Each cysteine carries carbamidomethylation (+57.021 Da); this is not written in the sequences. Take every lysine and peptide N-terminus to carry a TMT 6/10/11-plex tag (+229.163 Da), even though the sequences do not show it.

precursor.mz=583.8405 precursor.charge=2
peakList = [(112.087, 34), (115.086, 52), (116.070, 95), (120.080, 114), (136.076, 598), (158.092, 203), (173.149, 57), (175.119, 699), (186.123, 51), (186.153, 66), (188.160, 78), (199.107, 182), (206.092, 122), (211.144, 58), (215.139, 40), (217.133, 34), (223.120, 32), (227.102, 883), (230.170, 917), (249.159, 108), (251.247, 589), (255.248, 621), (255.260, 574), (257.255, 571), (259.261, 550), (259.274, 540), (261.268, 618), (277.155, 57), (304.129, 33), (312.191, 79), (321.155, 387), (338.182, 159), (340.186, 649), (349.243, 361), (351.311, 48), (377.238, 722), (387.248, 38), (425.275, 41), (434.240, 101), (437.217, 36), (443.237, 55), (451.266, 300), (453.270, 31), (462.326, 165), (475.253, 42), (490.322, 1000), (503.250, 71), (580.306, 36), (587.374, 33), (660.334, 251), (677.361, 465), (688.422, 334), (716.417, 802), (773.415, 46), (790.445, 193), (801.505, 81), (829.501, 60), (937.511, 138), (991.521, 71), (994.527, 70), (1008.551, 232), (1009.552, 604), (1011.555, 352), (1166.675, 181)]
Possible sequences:
1. FLPEIYR (99%)
Modified residues: only the fixed ones
Molecular formula: C54[13C]4H88N11[15N]O13
Calculated mass: 1165.6698 Da
Share of listed intensity explained: 53%
Cleavages seen: 6 of 6
Protein: Prohibitin (MGAL_10B003470, A0A8B6BJW5)
Position in protein: 116-122
Fragment matches: [(175.119, "y1"), (338.182, "y2"), (451.266, "y3"), (580.306, "y4"), (677.361, "y5"), (790.445, "y6"), (377.238, "b1"), (490.322, "b2"), (587.374, "b3"), (716.417, "b4"), (829.501, "b5"), (158.092, "y1-17"), (321.155, "y2-17"), (434.240, "y3-17"), (660.334, "y5-17"), (773.415, "y6-17"), (349.243, "a1"), (462.326, "a2"), (688.422, "a4"), (801.505, "a5"), (1166.675, "p"), (340.186, "internal-LPE"), (453.270, "internal-LPEI"), (503.250, "internal-PEIY"), (112.087, "Imm-R-17"), (120.080, "Imm-F"), (136.076, "Imm-Y"), (230.170, "tag ion")]

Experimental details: The biological material was derived from Mytilus galloprovincialis. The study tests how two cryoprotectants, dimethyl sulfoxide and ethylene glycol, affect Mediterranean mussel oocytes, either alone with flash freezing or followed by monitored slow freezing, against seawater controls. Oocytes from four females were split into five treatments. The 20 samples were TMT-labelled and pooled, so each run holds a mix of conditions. The sample: material: oocytes; multiplexed conditions: seawater control, DMSO 1.5 M, ethylene glycol 1.5 M, each cryoprotectant with flash freezing or monitored slow freezing; fraction: 5. The protease used was trypsin. MS instrument: LTQ Orbitrap Elite.